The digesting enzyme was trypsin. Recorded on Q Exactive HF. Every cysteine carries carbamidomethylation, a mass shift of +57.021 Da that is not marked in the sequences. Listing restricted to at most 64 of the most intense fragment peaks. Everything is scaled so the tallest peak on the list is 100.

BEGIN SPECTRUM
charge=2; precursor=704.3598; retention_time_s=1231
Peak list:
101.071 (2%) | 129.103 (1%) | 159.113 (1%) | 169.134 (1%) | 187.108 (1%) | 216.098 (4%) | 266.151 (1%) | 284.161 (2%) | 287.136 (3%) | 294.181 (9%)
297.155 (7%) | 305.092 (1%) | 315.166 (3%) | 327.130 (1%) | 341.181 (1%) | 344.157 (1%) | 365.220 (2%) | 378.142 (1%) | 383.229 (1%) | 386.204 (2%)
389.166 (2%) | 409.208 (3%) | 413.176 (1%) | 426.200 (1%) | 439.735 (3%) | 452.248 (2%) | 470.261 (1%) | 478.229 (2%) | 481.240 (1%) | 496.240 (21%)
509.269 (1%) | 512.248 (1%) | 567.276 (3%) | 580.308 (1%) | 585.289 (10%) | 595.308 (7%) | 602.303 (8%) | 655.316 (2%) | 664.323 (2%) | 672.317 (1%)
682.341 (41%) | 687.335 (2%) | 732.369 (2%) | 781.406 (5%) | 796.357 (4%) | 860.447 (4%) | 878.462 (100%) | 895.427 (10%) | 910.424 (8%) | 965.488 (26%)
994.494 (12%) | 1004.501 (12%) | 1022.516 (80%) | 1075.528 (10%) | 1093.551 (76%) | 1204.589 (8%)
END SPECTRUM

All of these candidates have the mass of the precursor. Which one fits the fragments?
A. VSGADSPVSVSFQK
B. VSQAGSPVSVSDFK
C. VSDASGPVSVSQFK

Final answer: B, VSQAGSPVSVSDFK.

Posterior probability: 99%
Ion assignments: {"101.071": "immonium Q", "129.103": "y1-18", "159.113": "a2", "187.108": "b2", "216.098": "internal-SQ", "266.151": "internal-SPV-18", "284.161": "internal-SPV", "287.136": "internal-SQA", "294.181": "y2", "297.155": "b3-18", "315.166": "b3", "341.181": "internal-GSPV", "344.157": "internal-SQAG", "383.229": "internal-PVSV", "386.204": "b4", "389.166": "internal-SVSD", "409.208": "y3", "426.200": "b5-17", "439.735": "y8(2+)", "470.261": "internal-PVSVS", "478.229": "y4-18", "496.240": "y4", "512.248": "b6-18", "585.289": "internal-PVSVSD", "595.308": "y5", "602.303": "y12-18(2+)", "682.341": "y6", "781.406": "y7", "860.447": "y8-18", "878.462": "y8", "965.488": "y9", "1004.501": "y10-18", "1022.516": "y10", "1093.551": "y11", "1204.589": "y12-17"}